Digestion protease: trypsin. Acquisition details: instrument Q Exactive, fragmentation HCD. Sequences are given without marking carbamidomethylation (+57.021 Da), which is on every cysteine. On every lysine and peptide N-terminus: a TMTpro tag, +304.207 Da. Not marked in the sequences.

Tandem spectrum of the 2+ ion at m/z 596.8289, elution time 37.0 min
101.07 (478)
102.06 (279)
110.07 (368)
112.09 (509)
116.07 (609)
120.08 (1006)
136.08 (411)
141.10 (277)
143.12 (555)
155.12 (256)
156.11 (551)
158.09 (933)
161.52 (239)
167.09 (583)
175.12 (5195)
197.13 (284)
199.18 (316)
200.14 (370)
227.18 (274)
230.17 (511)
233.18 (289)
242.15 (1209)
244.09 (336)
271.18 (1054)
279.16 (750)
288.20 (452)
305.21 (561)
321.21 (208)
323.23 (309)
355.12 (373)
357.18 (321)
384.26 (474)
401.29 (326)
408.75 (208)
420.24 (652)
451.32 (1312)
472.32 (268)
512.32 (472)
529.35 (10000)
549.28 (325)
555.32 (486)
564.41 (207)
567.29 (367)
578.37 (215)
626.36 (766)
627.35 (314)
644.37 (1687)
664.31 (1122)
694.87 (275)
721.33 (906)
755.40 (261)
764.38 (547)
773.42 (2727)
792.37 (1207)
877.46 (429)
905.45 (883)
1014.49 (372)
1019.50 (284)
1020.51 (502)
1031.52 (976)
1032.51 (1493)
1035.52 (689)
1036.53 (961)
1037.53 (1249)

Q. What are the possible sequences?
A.
1. DEN(+0.98)GALIR, 0.99

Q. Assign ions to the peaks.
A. {"175.12": "y1 +R", "288.20": "y2 +I", "401.29": "y3 +L", "472.32": "y4 +A", "529.35": "y5 +G", "644.37": "y6 +N(+0.98)", "773.42": "y7 +E", "420.24": "b1 +D", "549.28": "b2 +E", "664.31": "b3 +N(+0.98)", "721.33": "b4 +G", "792.37": "b5 +A", "905.45": "b6 +L", "158.09": "y1-NH3", "271.18": "y2-NH3", "384.26": "y3-NH3", "512.32": "y5-NH3", "627.35": "y6-NH3", "755.40": "y7-H2O", "764.38": "a5", "877.46": "a6", "199.18": "LI-CO internal", "227.18": "LI internal", "242.15": "GAL internal", "244.09": "N(+0.98)GA internal", "357.18": "N(+0.98)GAL internal", "102.06": "Imm-E", "112.09": "Imm-R-NH3", "305.21": "intact tag"}

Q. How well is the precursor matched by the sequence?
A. By calculation the m/z is 596.8283, which means an error of +1.0 ppm.